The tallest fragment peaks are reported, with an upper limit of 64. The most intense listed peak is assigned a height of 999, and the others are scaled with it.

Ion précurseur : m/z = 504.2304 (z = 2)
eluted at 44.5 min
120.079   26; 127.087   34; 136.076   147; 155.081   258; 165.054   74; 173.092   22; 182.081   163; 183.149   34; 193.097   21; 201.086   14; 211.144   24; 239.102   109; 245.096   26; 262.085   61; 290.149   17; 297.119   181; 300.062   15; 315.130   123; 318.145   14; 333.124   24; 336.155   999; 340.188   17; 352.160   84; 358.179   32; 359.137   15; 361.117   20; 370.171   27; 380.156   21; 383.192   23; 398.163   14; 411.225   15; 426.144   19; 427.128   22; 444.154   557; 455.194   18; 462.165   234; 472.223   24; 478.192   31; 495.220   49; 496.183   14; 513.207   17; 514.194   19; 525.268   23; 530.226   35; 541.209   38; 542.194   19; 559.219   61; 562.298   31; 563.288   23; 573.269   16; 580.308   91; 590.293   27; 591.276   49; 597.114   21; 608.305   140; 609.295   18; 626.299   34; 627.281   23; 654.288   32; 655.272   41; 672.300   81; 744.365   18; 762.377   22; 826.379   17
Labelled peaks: 182.081 y1+ +Y, 239.102 y2+ +G, 336.155 y3+ +P, 201.086 b2+ +EA, 315.130 b3+ +N, 462.165 b4+ +M(ox), 559.219 b5+ +P, 672.300 b6+ +L, 826.379 b8+ +PG, 318.145 y3-H2O+, 297.119 b3-H2O+, 444.154 b4-H2O+, 541.209 b5-H2O+, 542.194 b5-NH3+, 608.305 b6-CH4SO+, 654.288 b6-H2O+, 655.272 b6-NH3+, 762.377 b8-CH4SO+, 173.092 a2+, 495.220 p-H2O++, 127.087 int. PG-CO, 155.081 int. PG, 183.149 int. PL-CO, 211.144 int. PL, 245.096 int. M(ox)P, 262.085 int. NM(ox), 333.124 int. ANM(ox), 358.179 int. M(ox)PL, 359.137 int. NM(ox)P, 472.223 int. NM(ox)PL, 136.076 immonium Y
Call: EANM(ox)PLPGY (confidence 99%)
Chemical formula: C44H66N10O15S; Theoretical neutral mass: 1006.4430 Da; Mass error: +3.2 ppm; Share of listed intensity explained: 80%; Neutral mass: 1006.446 Da; Order not shown by the fragments: E1-A2

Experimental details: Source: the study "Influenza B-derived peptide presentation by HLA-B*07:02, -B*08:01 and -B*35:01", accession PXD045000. Sample species: Homo sapiens. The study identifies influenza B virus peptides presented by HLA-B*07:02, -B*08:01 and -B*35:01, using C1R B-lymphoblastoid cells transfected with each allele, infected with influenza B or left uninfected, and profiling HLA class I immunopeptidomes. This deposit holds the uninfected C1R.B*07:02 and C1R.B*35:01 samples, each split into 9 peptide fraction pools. Sample details: strain: C1R.B*35:01; material: B-lymphoblastoid cells; genotype: transfected with HLA-B*35:01; treatment: uninfected; extract: HLA class I peptides immunopurified with W6/32 antibody; fraction: pool 7. Note that the peptides were measured with no protease digestion. Recorded on Q Exactive.